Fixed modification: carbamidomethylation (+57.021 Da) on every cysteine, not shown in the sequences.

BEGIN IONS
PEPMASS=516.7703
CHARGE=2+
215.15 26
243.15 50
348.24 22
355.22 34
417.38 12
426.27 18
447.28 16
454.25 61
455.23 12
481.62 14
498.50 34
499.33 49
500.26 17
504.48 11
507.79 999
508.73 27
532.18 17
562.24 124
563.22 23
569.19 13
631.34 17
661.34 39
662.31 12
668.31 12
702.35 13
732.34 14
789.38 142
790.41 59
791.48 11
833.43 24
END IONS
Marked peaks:
y_2-H2O: 243.15
y_3: 348.24
b_4-NH3: 355.22
y_4: 447.28
b_5-NH3: 454.25
b_5-NH3 iso1: 455.23
prec-H2O++: 507.79
y_5: 562.24
y_5 iso1: 563.22
y_6: 661.34
y_6 iso1: 662.31
y_8: 833.43
ID: QATAVDVSNK - secure
Mods: none | Chemical formula: C42H73N13O17 | Calculated monoisotopic mass: 1031.5247 Da | Precursor error: +1.3 ppm | Cleavages seen: 5 of 9 | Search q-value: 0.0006 | Residues the ladder does not order: Q1-A2, T3-A4, S8-K10

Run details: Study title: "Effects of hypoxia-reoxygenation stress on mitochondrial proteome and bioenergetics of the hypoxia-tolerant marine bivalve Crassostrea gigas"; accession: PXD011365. Sampled organism(s): Magallana gigas. Gill mitochondria isolated; total proteins separated by 1D PAGE and in-gel trypsin digested (LTQ Orbitrap Classic), or phosphoproteins enriched with Pro-Q Diamond, short 1D PAGE cleanup, in-gel digestion, StageTips; C18 nanoLC, data-dependent CID MS/MS on LTQ Orbitrap Velos. Sample details: material: gill mitochondria; extract: phosphoprotein-enriched mitochondrial proteins. The protein sample was treated with trypsin for digestion. Fragment masses are of low resolution, good to about 0.5 m/z.